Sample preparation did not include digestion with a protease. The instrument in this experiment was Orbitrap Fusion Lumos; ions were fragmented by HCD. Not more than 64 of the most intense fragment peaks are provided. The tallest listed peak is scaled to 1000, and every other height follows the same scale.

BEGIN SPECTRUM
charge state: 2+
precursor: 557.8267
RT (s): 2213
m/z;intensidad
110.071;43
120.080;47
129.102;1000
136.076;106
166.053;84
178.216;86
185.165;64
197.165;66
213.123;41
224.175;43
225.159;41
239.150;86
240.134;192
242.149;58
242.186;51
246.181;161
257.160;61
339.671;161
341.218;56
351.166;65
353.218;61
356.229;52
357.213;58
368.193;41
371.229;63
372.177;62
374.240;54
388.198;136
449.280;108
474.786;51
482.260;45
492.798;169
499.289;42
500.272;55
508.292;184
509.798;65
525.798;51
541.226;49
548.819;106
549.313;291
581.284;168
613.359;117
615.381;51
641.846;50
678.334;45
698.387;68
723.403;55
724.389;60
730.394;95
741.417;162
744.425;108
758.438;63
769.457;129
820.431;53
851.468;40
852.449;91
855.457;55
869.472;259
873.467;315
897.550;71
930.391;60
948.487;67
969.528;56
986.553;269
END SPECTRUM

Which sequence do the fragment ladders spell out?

The uncharged mass of the precursor at m/z 557.8267 (2+) is 1113.639 Da.

In the y series, reading runs from the C-terminus and begins at water plus a proton (19.018):
y2 246.181: +227.163 = tentatively K + V, order unknown
y3 374.240: +128.059 = Q
y5 615.381: +241.141 = tentatively L/I + Q, order unknown
y6 744.425: +129.044 = E
y7 873.467: +129.042 = E
y8 986.553: +113.086 = L/I
MH+ exceeds the last y ion by 128.09, corresponding to K

For the b series, read from the N-terminus and start from a proton (1.007):
b2 242.186: +241.179 = tentatively K + L/I, order unknown
b3 371.229: +129.043 = E
b4 500.272: +129.043 = E
b5 613.359: +113.087 = L/I
b6 741.417: +128.058 = Q
b7 869.472: +128.055 = Q
From the last b ion to the whole peptide (MH+, less water): 227.16 = tentatively K + V, order unknown

These steps get as far as KLEELQQ[227.163 Da], leaving the gaps open. Mass does not tell L from I, so L stands for either.

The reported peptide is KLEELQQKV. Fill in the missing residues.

227.163 = KV (calculated 227.163)
The peptide's calculated mass is 1113.639 Da.

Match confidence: 99%
Ion assignments:
- 246.181: y2 +KV
- 374.240: y3 +Q
- 615.381: y5 +LQ
- 744.425: y6 +E
- 873.467: y7 +E
- 986.553: y8 +L
- 242.186: b2 +KL
- 371.229: b3 +E
- 500.272: b4 +E
- 613.359: b5 +L
- 741.417: b6 +Q
- 869.472: b7 +Q
- 499.289: b8++ +K
- 356.229: y3-H2O
- 357.213: y3-NH3
- 855.457: y7-H2O
- 969.528: y8-NH3
- 224.175: b2-H2O
- 225.159: b2-NH3
- 353.218: b3-H2O
- 482.260: b4-H2O
- 723.403: b6-H2O
- 724.389: b6-NH3
- 851.468: b7-H2O
- 852.449: b7-NH3
- 548.819: prec-H2O++
- 549.313: prec-NH3++
- 242.149: int. LQ
- 257.160: int. QK
- 372.177: int. LEE